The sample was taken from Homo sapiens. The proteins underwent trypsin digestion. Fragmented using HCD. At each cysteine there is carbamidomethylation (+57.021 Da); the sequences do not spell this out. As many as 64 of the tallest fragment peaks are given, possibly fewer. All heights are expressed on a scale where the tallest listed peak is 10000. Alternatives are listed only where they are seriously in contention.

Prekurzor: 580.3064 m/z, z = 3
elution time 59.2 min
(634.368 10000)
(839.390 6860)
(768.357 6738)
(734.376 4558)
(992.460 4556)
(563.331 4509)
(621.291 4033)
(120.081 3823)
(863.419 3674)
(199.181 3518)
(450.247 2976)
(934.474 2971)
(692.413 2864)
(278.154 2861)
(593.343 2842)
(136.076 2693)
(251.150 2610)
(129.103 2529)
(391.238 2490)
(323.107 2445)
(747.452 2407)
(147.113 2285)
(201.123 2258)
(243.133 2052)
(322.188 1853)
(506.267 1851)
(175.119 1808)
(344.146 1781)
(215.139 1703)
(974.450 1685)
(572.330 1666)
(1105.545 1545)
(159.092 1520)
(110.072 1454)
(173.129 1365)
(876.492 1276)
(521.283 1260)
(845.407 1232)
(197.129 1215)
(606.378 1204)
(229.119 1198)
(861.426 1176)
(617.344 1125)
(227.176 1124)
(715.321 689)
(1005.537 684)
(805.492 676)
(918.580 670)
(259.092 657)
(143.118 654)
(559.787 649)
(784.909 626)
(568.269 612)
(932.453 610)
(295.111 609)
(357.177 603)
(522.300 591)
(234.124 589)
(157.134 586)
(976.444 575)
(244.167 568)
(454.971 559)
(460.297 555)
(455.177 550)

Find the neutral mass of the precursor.
With 1.00728 as the proton mass, (m/z − 1.00728) × 3 = 1737.897 Da.

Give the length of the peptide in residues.
A total of 15 residues.

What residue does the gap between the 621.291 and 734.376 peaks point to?
The two peaks differ by 113.085; this matches leucine or isoleucine (L/I), residue mass 113.084.

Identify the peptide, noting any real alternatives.
LHAQLALEELDDIMK
How sure: secure
Also possible: nothing close

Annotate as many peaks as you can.
110.072: Imm-H | 129.103: y_1-H2O | 147.113: y_1 | 201.123: LD-CO internal | 215.139: LE-CO internal | 229.119: LD internal | 243.133: LE internal | 251.150: b_2 | 259.092: EE internal | 278.154: y_2 | 322.188: b_3 | 344.146: LDD internal | 391.238: y_3 | 450.247: b_4 | 506.267: y_4 | 563.331: b_5 | 617.344: b_6-NH3 | 621.291: y_5 | 634.368: b_6 | 734.376: y_6 | 747.452: b_7 | 845.407: y_7-H2O | 863.419: y_7 | 876.492: b_8 | 974.450: y_8-H2O | 992.460: y_8 | 1005.537: b_9 | 1105.545: y_9

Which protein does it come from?
Transport and Golgi organization protein 6 homolog (TANGO6, Q9C0B7), residues 1063 to 1077.

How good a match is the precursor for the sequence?
The calculated m/z comes out at 580.3063, for an error of +0.1 ppm.

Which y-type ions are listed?
y1, y2, y3, y4, y5, y6, y7, y8 and y9.

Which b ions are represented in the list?
b2, b3, b4, b5, b6, b7, b8 and b9.